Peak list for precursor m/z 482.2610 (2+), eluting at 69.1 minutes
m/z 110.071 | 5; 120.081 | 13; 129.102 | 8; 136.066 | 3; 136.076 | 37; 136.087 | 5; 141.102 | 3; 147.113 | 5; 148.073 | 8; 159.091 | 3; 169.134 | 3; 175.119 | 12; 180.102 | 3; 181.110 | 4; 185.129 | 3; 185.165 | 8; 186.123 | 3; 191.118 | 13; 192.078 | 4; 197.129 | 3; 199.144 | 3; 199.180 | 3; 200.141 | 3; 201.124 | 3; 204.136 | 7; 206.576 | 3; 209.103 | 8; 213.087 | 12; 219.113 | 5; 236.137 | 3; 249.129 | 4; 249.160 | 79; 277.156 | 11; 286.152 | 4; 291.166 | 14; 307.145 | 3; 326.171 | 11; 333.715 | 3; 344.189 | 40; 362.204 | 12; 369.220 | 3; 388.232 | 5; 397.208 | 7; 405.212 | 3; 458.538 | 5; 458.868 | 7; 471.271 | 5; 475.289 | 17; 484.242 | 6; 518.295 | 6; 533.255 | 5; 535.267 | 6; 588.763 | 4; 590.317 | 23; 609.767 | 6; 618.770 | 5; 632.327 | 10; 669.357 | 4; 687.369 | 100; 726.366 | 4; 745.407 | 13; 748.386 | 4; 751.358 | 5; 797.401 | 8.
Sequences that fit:
1. YIPDLASGK | almost certain, 99%
Modified residues: none
Elemental formula: C44H70N10O14
Calculated mass: 962.5073 Da
Precursor error: +0.2 ppm
Bonds covered: 7 of 8
Source protein: Probable glutaryl-CoA dehydrogenase, mitochondrial (F54D5.7, Q20772)
Residues: 136-144
Ions assigned: y7 687.369, a2 249.160, y7^2 344.189, Imm-Y 136.076, y6 590.317, y5 475.289, y3 291.166, y4 362.204, internal PD 213.087, internal IPD 326.171, b2 277.156, y1-18 129.102, y2 204.136, internal PDLA 397.208, internal PDLAS 484.242, y1 147.113, y7-18 669.357, internal LA 185.129, y2-18 186.123

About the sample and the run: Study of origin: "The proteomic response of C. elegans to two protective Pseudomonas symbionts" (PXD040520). Species: Caenorhabditis elegans. Sample details: material: whole body; genotype: wild type; treatment: Escherichia coli OP50 (control); time: 12 h post L4 (young adult); medium: peptone-free medium plates. Digested with trypsin. The peptide ions were fragmented by HCD; the mass spectrometer was Orbitrap Fusion Lumos.